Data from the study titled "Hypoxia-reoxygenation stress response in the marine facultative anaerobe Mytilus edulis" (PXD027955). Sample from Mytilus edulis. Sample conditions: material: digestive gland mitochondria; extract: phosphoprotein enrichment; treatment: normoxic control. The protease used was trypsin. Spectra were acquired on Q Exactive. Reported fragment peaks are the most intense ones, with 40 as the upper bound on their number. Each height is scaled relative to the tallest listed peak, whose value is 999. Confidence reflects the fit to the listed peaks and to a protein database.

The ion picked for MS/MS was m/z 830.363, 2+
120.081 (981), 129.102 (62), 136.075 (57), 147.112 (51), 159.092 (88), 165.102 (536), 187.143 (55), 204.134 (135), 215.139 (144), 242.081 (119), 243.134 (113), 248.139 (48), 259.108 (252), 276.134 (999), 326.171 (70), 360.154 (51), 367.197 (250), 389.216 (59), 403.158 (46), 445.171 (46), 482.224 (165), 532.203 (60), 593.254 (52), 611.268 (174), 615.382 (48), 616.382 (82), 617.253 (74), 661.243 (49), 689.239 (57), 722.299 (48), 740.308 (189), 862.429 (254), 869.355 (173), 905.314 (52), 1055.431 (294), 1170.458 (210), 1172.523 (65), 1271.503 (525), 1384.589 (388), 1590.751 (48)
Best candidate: FQITDWEEEDYGK
How sure: 0.99
Calculated mass: 1658.7100 Da | Share of listed intensity explained: 77% | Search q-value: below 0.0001 | Taxon: Mytilus edulis
Peak identities:
147.11	y1
204.13	y2
367.20	y3
482.22	y4
611.27	y5
740.31	y6
869.36	y7
1055.43	y8
1170.46	y9
1271.50	y10
1384.59	y11
276.13	b2
389.22	b3
129.10	y1-H2O
593.25	y5-H2O
722.30	y6-H2O
259.11	b2-NH3
248.14	a2
187.14	int(IT-CO)
215.14	int(IT)
403.16	int(TDW)
445.17	int(WEE)
532.20	int(TDWE)
120.08	Imm-F
136.08	Imm-Y
159.09	Imm-W